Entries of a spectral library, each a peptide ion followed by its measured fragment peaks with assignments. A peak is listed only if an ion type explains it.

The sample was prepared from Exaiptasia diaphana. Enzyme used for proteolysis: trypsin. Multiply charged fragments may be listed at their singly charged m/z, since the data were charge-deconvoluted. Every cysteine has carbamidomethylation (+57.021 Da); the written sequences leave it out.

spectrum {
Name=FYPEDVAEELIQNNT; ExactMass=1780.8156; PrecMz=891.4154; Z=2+
mz  abundance %  assignment
120.081  49.59  immonium F
136.076  54.29  immonium Y
216.098  26.79  y2-18
217.082  26.47  y2-17
234.108  24.15  y2
283.144  90.55  a2
311.139  12.84  b2
330.141  28.51  y3-18
331.125  40.19  y3-17
342.130  100.00  int PED
348.152  35.88  y3
441.201  55.31  int PEDV
458.200  57.84  y4-18
459.185  34.26  y4-17
470.235  11.03  int IQNN
476.209  67.65  y4
512.235  40.69  int PEDVA
572.268  14.30  y5-17
641.278  37.35  int PEDVAE
685.354  11.60  y6-17
723.335  11.51  a6
751.330  46.18  b6
1080.448  42.37  b9
1193.536  37.38  b10
}
P(correct): 0.99